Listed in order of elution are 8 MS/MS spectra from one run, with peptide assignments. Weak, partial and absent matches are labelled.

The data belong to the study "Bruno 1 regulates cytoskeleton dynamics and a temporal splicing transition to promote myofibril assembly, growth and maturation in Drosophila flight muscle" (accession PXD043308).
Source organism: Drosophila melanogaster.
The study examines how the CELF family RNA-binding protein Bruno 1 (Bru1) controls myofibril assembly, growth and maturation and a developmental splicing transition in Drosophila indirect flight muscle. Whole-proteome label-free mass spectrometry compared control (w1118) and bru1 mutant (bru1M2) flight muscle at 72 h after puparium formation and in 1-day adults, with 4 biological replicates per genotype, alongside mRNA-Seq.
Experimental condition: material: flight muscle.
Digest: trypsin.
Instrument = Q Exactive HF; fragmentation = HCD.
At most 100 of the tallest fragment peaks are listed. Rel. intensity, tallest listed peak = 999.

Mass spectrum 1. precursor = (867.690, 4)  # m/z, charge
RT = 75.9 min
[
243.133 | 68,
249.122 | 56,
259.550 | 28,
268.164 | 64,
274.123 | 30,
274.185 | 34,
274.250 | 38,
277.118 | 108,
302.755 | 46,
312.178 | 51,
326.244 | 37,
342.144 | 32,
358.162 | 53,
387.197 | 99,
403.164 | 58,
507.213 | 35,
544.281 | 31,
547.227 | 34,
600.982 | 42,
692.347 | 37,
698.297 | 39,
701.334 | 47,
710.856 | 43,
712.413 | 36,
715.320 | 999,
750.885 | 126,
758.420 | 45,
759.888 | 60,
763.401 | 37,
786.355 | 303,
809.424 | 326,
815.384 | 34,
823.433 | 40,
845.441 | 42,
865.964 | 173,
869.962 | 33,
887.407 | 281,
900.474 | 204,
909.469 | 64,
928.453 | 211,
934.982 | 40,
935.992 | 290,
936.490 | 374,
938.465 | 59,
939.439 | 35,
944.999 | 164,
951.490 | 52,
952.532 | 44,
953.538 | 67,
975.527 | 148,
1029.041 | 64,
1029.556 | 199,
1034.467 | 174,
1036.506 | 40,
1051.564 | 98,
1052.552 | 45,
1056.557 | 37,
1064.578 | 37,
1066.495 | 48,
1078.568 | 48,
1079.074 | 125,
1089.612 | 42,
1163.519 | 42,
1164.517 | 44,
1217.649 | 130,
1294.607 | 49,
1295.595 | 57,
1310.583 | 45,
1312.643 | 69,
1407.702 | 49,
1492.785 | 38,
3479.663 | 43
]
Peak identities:
y3+ +PDR: 387.197
y4+ +C(cam): 547.227
y4++: 274.123
y6+ +PA: 715.320
y6++: 358.162
y7+ +A: 786.355
y8+ +T: 887.407
y9+ +F: 1034.467
y10+ +E: 1163.519
y11+ +F: 1310.583
b8+: 815.384
b9+ +I: 928.453
b15++: 759.888
b16++ +V: 809.424
b17++ +I: 865.964
b18++ +S: 909.469
b19++ +A: 944.999
b21++ +PA: 1029.041
b22++ +V: 1078.568
y6-NH3+: 698.297
b15-H2O++: 750.885
b18-H2O++: 900.474
b19-H2O++: 935.992
FT internal: 249.122
PAV internal: 268.164
FE internal: 277.118
b19-H2O++ 13C: 936.490
b22++ 13C: 1079.074
y10+ 13C: 1164.517
Best match: GYSADHALIPHGLSVVISAPAVFEFTAPAC(cam)PDR as its M+2 isotope
Chance of being right: 99%

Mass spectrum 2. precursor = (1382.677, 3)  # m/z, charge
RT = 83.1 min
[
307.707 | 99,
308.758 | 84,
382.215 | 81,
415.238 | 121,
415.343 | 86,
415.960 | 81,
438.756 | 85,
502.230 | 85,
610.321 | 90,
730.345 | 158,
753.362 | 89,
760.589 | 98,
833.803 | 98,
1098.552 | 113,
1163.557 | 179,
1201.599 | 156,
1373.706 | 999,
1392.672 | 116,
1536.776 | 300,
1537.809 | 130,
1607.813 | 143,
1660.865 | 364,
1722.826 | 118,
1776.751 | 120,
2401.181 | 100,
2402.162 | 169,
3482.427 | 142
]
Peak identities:
y10+: 1163.557
y12+ +PL: 1373.706
y13+ +Y: 1536.776
y14+ +A: 1607.813
y15+ +D: 1722.826
y22+: 2402.162
y22++: 1201.599
y26++: 1392.672
b8-NH3+: 753.362
Best match: FNGPPSAVIDFDTPEGVPSPVQ(deam)GLDAYPLGSSAFMLHWK as its M+1 isotope
Chance of being right: 55%
Alternatives: FN(deam)GPPSAVIDFDTPEGVPSPVQGLDAYPLGSSAFMLHWK as its M+1 isotope, probability 5%; none of these, probability 40%

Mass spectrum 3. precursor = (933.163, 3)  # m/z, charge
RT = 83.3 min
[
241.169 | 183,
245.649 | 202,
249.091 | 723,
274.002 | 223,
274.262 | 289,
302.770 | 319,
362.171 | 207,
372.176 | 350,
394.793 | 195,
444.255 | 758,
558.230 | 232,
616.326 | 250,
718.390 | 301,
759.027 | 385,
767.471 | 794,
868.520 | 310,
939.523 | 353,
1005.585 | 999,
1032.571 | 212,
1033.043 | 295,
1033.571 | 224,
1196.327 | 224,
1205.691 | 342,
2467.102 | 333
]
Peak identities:
y4+: 444.255
y7+ +PLI: 767.471
y8+ +T: 868.520
y9+ +H: 1005.585
y11+ +TV: 1205.691
y17++: 939.523
y18++ +W: 1032.571
b2+ +M(ox)T: 249.091
b3+ +L: 362.171
LEE internal: 372.176
Best match: M(ox)TLEEIWPLADYITVHTPLIPATR as its M+1 isotope
Chance of being right: 90%

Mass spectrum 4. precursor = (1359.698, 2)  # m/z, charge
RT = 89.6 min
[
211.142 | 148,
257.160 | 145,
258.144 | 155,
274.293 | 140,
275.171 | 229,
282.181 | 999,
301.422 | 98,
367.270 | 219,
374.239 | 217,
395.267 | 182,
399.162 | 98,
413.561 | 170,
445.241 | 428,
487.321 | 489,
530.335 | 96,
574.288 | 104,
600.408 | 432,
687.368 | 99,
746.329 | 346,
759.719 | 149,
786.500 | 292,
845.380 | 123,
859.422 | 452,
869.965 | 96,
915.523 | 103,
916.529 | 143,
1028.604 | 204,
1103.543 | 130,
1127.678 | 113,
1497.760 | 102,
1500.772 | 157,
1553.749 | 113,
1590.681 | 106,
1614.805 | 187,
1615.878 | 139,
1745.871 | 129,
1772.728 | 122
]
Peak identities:
y2+ +QK: 275.171
y3+ +V: 374.239
y4+ +L: 487.321
y5+ +L: 600.408
y6+ +W: 786.500
y7+ +E: 915.523
y8+ +L: 1028.604
y9+ +V: 1127.678
y12+ +EDE: 1500.772
y14+ +MN: 1745.871
b2+ +IP: 211.142
b3+ +A: 282.181
b4+ +L: 395.267
b6+ +YE: 687.368
b8+ +GD: 859.422
b10+ +LM: 1103.543
b14+: 1590.681
y2-H2O+: 257.160
y2-NH3+: 258.144
a4+: 367.270
PALY internal: 445.241
PALYE internal: 574.288
y7+ 13C: 916.529
Best match: IPALYEGDLMNEDEVLEWLLVQK as its M+1 isotope
Chance of being right: 99%

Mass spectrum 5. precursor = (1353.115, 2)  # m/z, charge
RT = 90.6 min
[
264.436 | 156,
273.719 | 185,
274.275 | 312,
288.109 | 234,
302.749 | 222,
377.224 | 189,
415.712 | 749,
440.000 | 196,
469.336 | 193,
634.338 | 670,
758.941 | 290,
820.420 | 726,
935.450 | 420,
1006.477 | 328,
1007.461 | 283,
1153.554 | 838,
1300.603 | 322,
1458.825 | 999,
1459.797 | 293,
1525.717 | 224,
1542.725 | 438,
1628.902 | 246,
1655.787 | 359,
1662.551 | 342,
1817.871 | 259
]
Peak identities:
y6+: 634.338
y7+ +W: 820.420
y8+ +D: 935.450
y9+ +A: 1006.477
y10+ +F: 1153.554
y11+ +F: 1300.603
y13+ +NQ: 1542.725
y14+ +L: 1655.787
y13-NH3+: 1525.717
Best match: N(deam)GSFDGGDQGLLNQFFADWSTADIK as its M+1 isotope
Chance of being right: 85%
Alternatives: none of these, probability 15%

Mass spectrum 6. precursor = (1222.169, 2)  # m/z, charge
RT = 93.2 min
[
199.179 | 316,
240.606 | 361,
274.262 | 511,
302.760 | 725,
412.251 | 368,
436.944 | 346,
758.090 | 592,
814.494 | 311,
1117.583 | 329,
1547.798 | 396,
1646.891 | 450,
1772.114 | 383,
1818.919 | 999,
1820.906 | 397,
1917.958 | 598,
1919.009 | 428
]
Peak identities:
y7+: 814.494
y10+ +SDT: 1117.583
y14+: 1547.798
y15+ +V: 1646.891
y17+ +GD: 1818.919
y18+ +V: 1917.958
a2+: 199.179
Best match: LIAQVVGDVDTTLSDTLAELNVR as its M+1 isotope
Chance of being right: 90%

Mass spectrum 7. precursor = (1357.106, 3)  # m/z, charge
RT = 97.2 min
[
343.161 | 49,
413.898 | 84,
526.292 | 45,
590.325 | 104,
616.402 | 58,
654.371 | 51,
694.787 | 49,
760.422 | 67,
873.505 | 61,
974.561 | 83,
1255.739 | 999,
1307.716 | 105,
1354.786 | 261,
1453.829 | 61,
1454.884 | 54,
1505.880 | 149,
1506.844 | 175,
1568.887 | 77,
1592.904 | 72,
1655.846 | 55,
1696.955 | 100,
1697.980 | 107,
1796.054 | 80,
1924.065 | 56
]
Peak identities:
y6+: 590.325
y8+ +GI: 760.422
y9+ +I: 873.505
y10+ +T: 974.561
y13+ +PAI: 1255.739
y14+ +V: 1354.786
y16+ +DV: 1568.887
y17+ +Q: 1696.955
y18+ +V: 1796.054
y19+ +Q: 1924.065
b12+: 1307.716
b12++: 654.371
b14+ +VV: 1505.880
b15+ +S: 1592.904
VQD internal: 343.161
Best match: GRPEGLPM(ox)QLLVVVSPLVELQVQDVVPAITIGIGSASLR as its M+2 isotope
Chance of being right: 85%
Alternatives: none of these, probability 15%

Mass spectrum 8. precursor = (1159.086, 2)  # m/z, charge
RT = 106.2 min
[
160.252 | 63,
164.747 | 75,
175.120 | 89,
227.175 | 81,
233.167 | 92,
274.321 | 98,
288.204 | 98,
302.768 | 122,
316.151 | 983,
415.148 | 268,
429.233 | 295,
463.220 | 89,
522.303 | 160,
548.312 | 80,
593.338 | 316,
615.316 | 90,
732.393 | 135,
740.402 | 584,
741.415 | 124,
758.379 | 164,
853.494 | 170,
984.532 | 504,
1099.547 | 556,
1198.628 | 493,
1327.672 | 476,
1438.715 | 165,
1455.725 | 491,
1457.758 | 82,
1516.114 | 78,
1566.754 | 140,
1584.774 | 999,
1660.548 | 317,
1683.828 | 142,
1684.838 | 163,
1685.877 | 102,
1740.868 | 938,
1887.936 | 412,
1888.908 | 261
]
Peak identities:
y1+ +R: 175.120
y2+ +I: 288.204
y4+ +SF: 522.303
y5+ +A: 593.338
y6+ +F: 740.402
y7+ +I: 853.494
y8+ +M: 984.532
y9+ +D: 1099.547
y10+ +V: 1198.628
y11+ +E: 1327.672
y12+ +Q: 1455.725
y13+ +E: 1584.774
y14+ +V: 1683.828
y15+ +G: 1740.868
y16+ +F: 1887.936
b3+ +SDL: 316.151
b4+ +L: 429.233
b7+ +FGV: 732.393
y12-NH3+: 1438.715
y13-H2O+: 1566.754
b6-H2O+: 615.316
LL internal: 227.175
y14+ 13C: 1684.838
Best match: SDLLFGVEQEVDMIFASFIR as its M+1 isotope
Chance of being right: 99%